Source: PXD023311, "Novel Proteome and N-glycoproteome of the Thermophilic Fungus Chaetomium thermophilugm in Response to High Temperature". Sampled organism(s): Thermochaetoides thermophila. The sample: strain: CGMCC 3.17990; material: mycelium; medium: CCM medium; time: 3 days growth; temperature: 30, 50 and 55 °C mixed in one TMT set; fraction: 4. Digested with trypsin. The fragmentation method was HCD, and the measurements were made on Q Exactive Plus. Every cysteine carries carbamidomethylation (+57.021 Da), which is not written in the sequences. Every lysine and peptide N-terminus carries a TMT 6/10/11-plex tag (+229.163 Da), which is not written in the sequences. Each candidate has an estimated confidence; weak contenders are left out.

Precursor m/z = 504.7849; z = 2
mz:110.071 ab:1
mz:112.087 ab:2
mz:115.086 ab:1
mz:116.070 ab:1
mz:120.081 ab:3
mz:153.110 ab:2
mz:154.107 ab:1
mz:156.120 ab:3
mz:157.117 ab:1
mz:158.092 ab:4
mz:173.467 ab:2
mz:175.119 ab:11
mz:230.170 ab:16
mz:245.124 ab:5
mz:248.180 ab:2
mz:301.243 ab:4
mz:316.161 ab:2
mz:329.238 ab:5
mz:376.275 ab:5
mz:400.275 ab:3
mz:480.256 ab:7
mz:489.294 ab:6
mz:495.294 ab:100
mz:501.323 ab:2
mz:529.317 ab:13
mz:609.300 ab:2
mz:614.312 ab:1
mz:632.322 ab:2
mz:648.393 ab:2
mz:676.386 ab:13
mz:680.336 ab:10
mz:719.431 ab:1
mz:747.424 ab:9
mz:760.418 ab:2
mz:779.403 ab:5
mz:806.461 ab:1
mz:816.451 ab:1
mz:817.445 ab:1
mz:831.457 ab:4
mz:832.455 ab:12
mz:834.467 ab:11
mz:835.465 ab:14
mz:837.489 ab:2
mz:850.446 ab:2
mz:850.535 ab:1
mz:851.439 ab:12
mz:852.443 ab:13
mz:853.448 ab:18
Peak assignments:
112.087 → immonium R-NH3
120.081 → immonium F
158.092 → y1-NH3
175.119 → y1
230.170 → intact tag
245.124 → y2-NH3
301.243 → a1
316.161 → y3-NH3
329.238 → b1
400.275 → b2
480.256 → y4
501.323 → a3
529.317 → b3
609.300 → y5
648.393 → a4
676.386 → b4
680.336 → y6
719.431 → a5
747.424 → b5
816.451 → b6-H2O
Top hit: VAEFASR [secure]
Mods: only the fixed ones | Elemental formula: C42[13C]4H74N11[15N]O13 | Calculated mass: 1007.5603 Da | Precursor error: -5.0 ppm | Explained intensity: 34% | Backbone bonds with an ion: 6 of 6 | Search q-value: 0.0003 | Source protein: Plasma membrane ATPase (CTHT_0008510, G0S027) | Residues: 499-505 | Organism: Chaetomium thermophilum | Neutral mass: 1007.555 Da | Order not shown by the fragments: none